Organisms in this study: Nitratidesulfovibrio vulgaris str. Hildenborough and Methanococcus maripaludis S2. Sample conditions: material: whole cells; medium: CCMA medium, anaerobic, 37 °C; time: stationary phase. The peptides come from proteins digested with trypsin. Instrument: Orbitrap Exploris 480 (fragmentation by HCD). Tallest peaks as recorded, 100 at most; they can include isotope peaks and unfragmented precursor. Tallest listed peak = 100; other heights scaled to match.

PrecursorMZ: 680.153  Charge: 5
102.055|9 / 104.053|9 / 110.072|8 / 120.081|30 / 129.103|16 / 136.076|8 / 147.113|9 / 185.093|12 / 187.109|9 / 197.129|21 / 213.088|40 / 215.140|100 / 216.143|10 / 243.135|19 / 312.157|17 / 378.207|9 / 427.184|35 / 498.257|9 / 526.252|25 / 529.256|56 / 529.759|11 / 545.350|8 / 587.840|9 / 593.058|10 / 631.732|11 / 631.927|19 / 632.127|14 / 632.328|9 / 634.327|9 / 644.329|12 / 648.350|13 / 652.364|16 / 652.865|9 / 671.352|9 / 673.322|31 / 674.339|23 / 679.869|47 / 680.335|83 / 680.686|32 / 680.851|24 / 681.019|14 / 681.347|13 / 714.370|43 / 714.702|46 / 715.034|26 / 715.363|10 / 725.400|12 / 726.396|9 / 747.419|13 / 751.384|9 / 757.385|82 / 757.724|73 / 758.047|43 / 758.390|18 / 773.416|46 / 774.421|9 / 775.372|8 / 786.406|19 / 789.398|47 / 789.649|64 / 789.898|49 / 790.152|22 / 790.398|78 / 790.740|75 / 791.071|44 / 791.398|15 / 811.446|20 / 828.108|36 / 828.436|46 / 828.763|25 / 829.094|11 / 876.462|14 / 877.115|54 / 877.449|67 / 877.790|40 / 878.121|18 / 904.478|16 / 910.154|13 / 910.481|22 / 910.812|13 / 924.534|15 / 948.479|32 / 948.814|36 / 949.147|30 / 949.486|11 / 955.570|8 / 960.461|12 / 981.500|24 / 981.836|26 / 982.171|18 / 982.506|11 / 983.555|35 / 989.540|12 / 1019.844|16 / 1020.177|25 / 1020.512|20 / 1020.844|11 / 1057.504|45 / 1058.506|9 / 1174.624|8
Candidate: EIPDVDVFLVEGGVRSEHDEHLIHEIREK (99%)
Mods: none; Chemical formula: C149H234N42O49; Cleavages seen: 16 of 28; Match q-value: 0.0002; Protein's organism: Methanococcus maripaludis; Precursor neutral mass: 3395.729 Da
Identified fragments:
mz,ion
102.055,a1+
110.072,immonium H
120.081,immonium F
129.103,y1-H2O+
147.113,y1+
215.140,a2+
216.143,a2+ 13C
243.135,b2+
312.157,internal-PDV
427.184,internal-PDVD
526.252,internal-PDVDV
545.350,y4+
587.840,y9++
631.732,y27^5
631.927,y27^5 13C
632.127,y27^5 13C2
632.328,y27^5 13C3
652.364,y10++
652.865,y10++ 13C
673.322,internal-PDVDVF
714.370,y18+++
714.702,y18+++ 13C
715.034,y18+++ 13C2
715.363,y18+++ 13C3
757.385,y19+++
757.724,y19+++ 13C
790.398,y20+++
811.446,y6+
828.108,y21+++
828.436,y21+++ 13C
828.763,y21+++ 13C2
829.094,y21+++ 13C3
877.115,y22+++
877.449,y22+++ 13C
877.790,y22+++ 13C2
878.121,y22+++ 13C3
910.154,y23+++
910.481,y23+++ 13C
910.812,y23+++ 13C2
924.534,y7+
948.479,y24+++
948.814,y24+++ 13C
949.147,y24+++ 13C2
949.486,y24+++ 13C3
981.500,y25+++
981.836,y25+++ 13C
982.171,y25+++ 13C2
982.506,y25+++ 13C3
1019.844,y26+++
1020.177,y26+++ 13C
1020.512,y26+++ 13C2
1020.844,y26+++ 13C3
Probably co-isolated: RVMWTVPLPGQMGFHQR/3 at m/z 680.69, with y5+ 644.329, b6+ 773.416, y6+ 775.372, b8+ 983.555, y9+ 1057.504